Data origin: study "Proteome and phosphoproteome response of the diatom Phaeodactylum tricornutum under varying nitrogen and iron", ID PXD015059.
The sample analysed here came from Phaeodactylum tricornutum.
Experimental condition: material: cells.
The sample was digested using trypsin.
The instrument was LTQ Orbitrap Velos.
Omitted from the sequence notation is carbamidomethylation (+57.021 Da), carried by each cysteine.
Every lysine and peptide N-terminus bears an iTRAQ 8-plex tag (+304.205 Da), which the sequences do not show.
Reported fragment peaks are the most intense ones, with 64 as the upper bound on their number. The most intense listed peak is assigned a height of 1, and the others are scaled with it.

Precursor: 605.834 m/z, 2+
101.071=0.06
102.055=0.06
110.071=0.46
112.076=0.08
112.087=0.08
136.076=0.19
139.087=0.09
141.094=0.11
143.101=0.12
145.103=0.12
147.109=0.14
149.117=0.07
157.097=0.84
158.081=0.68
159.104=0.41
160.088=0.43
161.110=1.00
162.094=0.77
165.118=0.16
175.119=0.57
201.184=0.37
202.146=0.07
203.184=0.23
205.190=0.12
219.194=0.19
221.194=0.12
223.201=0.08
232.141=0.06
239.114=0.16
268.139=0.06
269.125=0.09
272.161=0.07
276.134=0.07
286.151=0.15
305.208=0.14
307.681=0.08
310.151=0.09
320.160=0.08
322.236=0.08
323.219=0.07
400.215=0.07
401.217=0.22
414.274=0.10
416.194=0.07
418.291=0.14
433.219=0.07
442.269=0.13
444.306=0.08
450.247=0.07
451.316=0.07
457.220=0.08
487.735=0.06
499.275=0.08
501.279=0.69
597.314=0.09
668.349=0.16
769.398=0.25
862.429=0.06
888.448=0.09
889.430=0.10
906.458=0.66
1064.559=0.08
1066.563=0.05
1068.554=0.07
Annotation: [(101.07, "imm(Q)"), (110.07, "imm(H)"), (112.09, "imm(R-NH3)"), (175.12, "y_1+"), (286.15, "y_2-NH3+"), (414.27, "a_1+"), (433.22, "y_3-NH3+"), (442.27, "b_1+"), (450.25, "y_3+"), (597.31, "y_4+"), (668.35, "y_5+"), (769.40, "y_6+")]
Call: HTAFFQR
Chance of being right: 0.99
Other contenders: none
Molecular formula: C49[13C]7H83N16[15N]O13
Calculated monoisotopic mass: 1209.6561 Da
Share of listed intensity explained: 18%
Cleavages seen: 5 of 6
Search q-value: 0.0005
From protein: Myosin D (C6JVY6)
Protein positions: 738-744
Measured neutral mass: 1209.653 Da
Residues whose order the peaks leave open: F5-Q6